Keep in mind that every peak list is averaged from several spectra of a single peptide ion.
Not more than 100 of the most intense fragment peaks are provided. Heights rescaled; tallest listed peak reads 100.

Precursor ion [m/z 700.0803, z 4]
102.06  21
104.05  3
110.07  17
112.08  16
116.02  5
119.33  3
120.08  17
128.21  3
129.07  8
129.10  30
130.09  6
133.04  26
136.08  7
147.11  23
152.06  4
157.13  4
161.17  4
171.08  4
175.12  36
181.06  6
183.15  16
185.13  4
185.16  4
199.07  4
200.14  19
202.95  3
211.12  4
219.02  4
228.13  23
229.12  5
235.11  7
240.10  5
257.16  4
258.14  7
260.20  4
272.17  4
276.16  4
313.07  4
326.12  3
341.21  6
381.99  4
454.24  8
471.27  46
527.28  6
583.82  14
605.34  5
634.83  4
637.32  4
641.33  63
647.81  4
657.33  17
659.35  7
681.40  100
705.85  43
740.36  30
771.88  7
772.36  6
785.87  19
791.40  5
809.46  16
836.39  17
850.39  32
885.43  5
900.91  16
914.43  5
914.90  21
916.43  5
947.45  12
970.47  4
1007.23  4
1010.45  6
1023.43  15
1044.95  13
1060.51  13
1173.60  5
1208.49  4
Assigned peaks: 175.12 y1, 471.27 y4, 681.40 y6, 809.46 y8, 583.82 b11(2+), 641.33 b12(2+), 705.85 b13(2+), 785.87 b14(2+), 850.39 b15(2+), 914.90 b16(2+), 1023.43 b18(2+), 454.24 y4-17, 211.12 b2-17, 129.07 internal GA, 229.12 internal LD, 102.06 imm E, 133.04 imm C(cam)
Assignment: ARGEIPRGESLDEC[+57.0215]EEC[+57.0215]GAPIPQAR
Estimated confidence: 0.99
Calculated monoisotopic mass: 2796.2919 Da
Backbone bonds with an ion: 11 of 24
From protein: Uncharacterized protein YbiI (ybiI, P41039)
Location: 26-50

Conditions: The sample material stems from Escherichia coli. The spectra were recorded with HCD fragmentation.